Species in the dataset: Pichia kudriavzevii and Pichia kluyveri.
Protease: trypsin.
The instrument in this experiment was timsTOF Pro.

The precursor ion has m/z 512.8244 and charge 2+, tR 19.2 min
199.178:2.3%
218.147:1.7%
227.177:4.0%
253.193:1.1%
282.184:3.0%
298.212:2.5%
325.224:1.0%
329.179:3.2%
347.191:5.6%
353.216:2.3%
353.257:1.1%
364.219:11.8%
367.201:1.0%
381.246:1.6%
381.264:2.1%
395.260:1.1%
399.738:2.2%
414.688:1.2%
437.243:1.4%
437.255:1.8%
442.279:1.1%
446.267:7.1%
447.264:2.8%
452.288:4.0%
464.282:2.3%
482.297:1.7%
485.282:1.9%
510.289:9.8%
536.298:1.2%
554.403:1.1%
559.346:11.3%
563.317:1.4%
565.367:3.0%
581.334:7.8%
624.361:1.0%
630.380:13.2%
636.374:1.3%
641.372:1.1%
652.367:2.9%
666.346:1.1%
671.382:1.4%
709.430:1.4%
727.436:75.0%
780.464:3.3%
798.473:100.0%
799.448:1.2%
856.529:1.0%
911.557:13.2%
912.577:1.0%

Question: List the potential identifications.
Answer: IIAPALVEAK
Confidence in the match: high, 99%

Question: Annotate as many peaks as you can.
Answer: a2 = 199.178; y2 = 218.147; b2 = 227.177; b3 = 298.212; y3-H2O = 329.179; y3 = 347.191; int. IAPA = 353.216; y7++ = 364.219; int. PALV = 381.246; b4 = 395.260; y8++ = 399.738; y4 = 446.267; int. PALVE = 510.289; y5 = 559.346; y6 = 630.380; y7-H2O = 709.430; y7 = 727.436; y8-H2O = 780.464; y8 = 798.473; y9 = 911.557

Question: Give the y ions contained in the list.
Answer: y2, y3, y4, y5, y6, y7, y8 and y9.